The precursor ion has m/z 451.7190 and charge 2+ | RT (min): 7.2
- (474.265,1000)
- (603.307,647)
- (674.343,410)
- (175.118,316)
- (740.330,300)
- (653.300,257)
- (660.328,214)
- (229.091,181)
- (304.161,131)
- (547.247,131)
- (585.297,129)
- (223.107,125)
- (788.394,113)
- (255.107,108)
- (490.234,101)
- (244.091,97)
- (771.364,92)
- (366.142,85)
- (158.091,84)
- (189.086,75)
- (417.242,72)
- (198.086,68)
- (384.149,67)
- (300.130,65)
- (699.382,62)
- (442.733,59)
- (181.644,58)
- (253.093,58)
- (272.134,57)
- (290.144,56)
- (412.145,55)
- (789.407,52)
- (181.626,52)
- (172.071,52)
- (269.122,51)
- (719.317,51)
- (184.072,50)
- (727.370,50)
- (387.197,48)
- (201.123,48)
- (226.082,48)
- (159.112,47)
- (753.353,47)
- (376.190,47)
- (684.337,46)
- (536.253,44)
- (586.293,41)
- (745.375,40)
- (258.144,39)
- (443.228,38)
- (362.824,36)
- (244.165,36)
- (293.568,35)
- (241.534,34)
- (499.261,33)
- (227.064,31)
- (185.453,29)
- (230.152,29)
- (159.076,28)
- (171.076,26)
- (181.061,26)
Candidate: GGNAEGLER
Chance of being right: 99%
Formula: C35H59N13O15
Calculated mass: 901.4254 Da
Cleavages seen: 7 of 8
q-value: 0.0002
Source protein: 1,3-beta-glucan synthase component FKS1 (FKS1, P38631)
Organism: Saccharomyces cerevisiae
Specificity: one end was not made by the enzyme
Stretches of unproven order: none
Labelled peaks: [(474.265, "y4"), (603.307, "y5"), (674.343, "y6"), (175.118, "y1"), (229.091, "b3"), (304.161, "y2"), (585.297, "y5-H2O"), (788.394, "y7"), (771.364, "y7-NH3"), (158.091, "y1-NH3"), (417.242, "y3"), (300.130, "b4"), (272.134, "a4"), (412.145, "b5-NH3"), (172.071, "internal-GN")]

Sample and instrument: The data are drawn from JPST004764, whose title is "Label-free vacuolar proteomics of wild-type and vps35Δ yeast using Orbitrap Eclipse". The sample was prepared from Saccharomyces cerevisiae. Sample conditions: strain: BY4741; material: isolated vacuoles; genotype: vps35 deletion; time: stationary phase. The peptides come from proteins digested with trypsin. Spectra were recorded on Orbitrap Eclipse using HCD fragmentation.